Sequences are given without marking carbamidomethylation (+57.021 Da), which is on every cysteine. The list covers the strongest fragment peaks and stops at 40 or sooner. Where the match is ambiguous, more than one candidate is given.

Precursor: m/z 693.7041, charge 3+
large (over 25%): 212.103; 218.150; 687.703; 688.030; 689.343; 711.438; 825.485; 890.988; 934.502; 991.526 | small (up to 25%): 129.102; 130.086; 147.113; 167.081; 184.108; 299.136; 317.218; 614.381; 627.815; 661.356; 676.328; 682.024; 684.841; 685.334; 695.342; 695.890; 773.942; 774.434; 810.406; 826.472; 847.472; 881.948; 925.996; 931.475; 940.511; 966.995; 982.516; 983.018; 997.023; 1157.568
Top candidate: PNSSFRPPQKDNPPSLVAK (almost certain)
Modifications: none | Mass error: -0.2 ppm | Explained intensity: 87% | Organism: Homo sapiens | Precursor neutral mass: 2078.090 Da | Order not shown by the fragments: P7-K10, P14-L16
Ion assignments:
147.113  y1
218.150  y2
317.218  y3
614.381  y6
711.438  y7
825.485  y8
940.511  y9
695.890  y13 2+
773.942  y14 2+
847.472  y15 2+
890.988  y16 2+
934.502  y17 2+
991.526  y18 2+
661.356  y18 3+
212.103  b2
299.136  b3
689.343  b6
627.815  b11 2+
684.841  b12 2+
881.948  b16 2+
931.475  b17 2+
966.995  b18 2+
129.102  y1-H2O
130.086  y1-NH3
925.996  y17-NH3 2+
982.516  y18-H2O 2+
983.018  y18-NH3 2+
676.328  b12-NH3 2+
184.108  a2
687.703  prec-H2O 3+
688.030  prec-NH3 3+

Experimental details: The sample comes from Homo sapiens. The sample was digested using trypsin. Frag. method: HCD.